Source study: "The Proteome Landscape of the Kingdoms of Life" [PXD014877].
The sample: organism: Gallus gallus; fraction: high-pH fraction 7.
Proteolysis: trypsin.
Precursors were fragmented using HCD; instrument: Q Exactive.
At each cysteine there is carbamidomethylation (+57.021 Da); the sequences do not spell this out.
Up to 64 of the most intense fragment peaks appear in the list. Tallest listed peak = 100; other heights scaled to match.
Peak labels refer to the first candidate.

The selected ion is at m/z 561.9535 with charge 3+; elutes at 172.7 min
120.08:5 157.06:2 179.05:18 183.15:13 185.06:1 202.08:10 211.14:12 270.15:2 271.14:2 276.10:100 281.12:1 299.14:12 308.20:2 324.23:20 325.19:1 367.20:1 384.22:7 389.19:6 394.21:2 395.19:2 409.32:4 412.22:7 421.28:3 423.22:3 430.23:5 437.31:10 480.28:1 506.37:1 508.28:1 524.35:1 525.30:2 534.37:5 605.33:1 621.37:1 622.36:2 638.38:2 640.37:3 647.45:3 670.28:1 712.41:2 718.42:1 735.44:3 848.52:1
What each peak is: 430.23 = y4; 640.37 = y6; 670.28 = b6; 412.22 = y4-H2O; 525.30 = y5-H2O; 622.36 = y6-H2O; 120.08 = immonium F
Candidate: CSPPLDLNFPLPGEK (0.60)
Precursor neutral mass: 1682.839 Da